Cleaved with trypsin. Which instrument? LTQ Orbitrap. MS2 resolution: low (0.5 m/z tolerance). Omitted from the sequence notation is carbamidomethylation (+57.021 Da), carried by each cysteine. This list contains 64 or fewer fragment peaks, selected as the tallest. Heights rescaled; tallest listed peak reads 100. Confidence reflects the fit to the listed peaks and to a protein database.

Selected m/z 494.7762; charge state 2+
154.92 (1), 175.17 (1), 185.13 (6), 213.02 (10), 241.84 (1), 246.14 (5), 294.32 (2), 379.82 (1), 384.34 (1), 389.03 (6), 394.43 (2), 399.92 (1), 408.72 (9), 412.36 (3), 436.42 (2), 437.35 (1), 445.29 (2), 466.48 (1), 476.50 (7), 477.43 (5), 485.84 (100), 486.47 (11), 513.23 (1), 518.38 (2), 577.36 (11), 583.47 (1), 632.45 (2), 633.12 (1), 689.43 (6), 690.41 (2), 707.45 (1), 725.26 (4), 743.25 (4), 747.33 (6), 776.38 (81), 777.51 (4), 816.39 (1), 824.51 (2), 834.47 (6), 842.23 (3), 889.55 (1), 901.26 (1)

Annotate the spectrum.
185.13: a2
213.02: b2
445.29: y8^2
485.84: prec-H2O^2
518.38: y4
632.45: y5
689.43: y6
690.41: y6 M+1
776.38: y7
777.51: y7 M+1

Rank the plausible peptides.
VLSGNETLR
Confidence in the match: near certain, 99%